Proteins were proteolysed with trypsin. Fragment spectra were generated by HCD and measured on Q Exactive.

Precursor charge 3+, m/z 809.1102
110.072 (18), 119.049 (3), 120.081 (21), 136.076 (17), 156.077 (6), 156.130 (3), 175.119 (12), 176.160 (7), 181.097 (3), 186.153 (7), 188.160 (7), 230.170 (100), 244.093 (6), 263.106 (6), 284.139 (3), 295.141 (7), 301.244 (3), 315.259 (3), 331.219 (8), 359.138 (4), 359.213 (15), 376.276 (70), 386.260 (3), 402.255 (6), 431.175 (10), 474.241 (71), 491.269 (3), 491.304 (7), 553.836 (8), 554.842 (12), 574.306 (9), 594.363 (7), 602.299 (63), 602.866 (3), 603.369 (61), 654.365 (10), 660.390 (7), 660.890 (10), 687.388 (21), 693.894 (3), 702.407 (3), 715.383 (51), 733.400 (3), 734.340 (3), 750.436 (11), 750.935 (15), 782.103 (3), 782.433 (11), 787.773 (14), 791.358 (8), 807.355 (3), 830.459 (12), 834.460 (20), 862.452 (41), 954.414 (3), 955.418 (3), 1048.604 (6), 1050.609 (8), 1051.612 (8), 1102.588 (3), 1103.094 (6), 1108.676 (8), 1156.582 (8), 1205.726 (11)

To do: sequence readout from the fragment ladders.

A neutral mass of 2424.309 Da follows from the precursor at m/z 809.1102 with charge 3+.

y series, C-terminal residue first, counted from water plus a proton (19.018):
y1 376.276: +357.258 = K(+229.16)
y2 491.304: +115.028 = D
y3 654.365: +163.061 = Y
y5 1108.676: +454.311 = a gap that could be K(+229.16) + P
y6 1205.726: +97.050 = P
Mass difference, last y ion to MH+: 1219.59 = an open gap

b ladder, starting at 1.007 for a proton, read from the N-terminus:
b1 359.213: +358.206 = E with the terminal +229.16
b2 474.241: +115.028 = D
b3 602.299: +128.058 = Q
b4 715.383: +113.084 = L/I
b5 862.452: +147.069 = F

Between the cleavages of b 862.452 and y 1205.726, by the precursor mass: 358.15 = an open gap

Together the steps give [TMT6plex]-EDQLF<gap 358.15>P<gap 454.311>YDK[TMT6plex], with each open stretch written as its mass. Any L could be I.

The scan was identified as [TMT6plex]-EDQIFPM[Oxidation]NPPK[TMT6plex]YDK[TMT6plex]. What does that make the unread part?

358.15 = PM[Oxidation]N (calculated 358.131)
454.311 = PK[TMT6plex] (calculated 454.311)
Peptide mass: 2424.297 Da (calculated).

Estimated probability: 99%
Matched peaks:
Imm-F 120.08
Imm-Y 136.08
cleaved tag 230.17
int. DQ 244.09
a1 331.22
int. PM[Oxidation]N 359.14
b1 359.21
y1 376.28
b2 474.24
y2 491.30
y5^2 554.84
a3 574.31
y6-H2O^2 594.36
b3 602.30
y6^2 603.37
y3 654.37
y7^2 660.39
y7^2 isotope 660.89
a4 687.39
b4 715.38
y9-CH4SO^2 750.44
y9-CH4SO^2 isotope 750.94
y9^2 782.43
parent-CH4SO^3 787.77
int. PPK[TMT6plex]YD 830.46
a5 834.46
b5 862.45
y5 1108.68
b8-CH4SO 1156.58
y6 1205.73